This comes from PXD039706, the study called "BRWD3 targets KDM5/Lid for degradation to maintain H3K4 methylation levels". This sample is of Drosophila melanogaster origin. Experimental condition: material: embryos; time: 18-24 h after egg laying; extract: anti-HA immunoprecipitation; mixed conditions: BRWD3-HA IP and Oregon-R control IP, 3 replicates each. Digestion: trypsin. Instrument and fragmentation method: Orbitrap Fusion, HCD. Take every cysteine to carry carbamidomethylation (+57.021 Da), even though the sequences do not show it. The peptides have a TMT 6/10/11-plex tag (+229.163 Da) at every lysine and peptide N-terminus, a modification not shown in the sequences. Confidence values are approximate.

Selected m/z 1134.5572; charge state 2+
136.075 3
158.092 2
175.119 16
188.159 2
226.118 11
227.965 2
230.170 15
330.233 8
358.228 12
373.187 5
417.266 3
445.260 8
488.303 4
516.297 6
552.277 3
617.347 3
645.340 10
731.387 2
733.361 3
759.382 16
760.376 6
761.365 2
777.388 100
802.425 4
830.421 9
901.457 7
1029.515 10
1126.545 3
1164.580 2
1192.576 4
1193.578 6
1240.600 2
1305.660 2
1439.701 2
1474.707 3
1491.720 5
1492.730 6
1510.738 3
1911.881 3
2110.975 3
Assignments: y1 at 175.12 | y4 at 552.28 | y6 at 777.39 | b1 at 358.23 | b2 at 445.26 | b3 at 516.30 | b4 at 645.34 | b5 at 759.38 | b6 at 830.42 | b7 at 901.46 | b8 at 1029.52 | b9 at 1192.58 | b10 at 1305.66 | b12 at 1491.72 | y1-17 at 158.09 | b12-17 at 1474.71 | a1 at 330.23 | a2 at 417.27 | a3 at 488.30 | a4 at 617.35 | a5 at 731.39 | a6 at 802.43 | a9 at 1164.58 | internal PQ at 226.12 | internal PQF at 373.19 | Y immonium at 136.08 | cleaved tag at 230.17 | b9 M+1 at 1193.58 | b12 M+1 at 1492.73
Top candidate: QSAENAAQYIADPQFTER 0.99
Calculated mass: 2267.1021 Da; Error: -1.0 ppm; Share of listed intensity explained: 90%; Bonds covered: 13 of 17; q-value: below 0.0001; Protein match: E1 ubiquitin-activating enzyme (Uba1, Q8T0L3)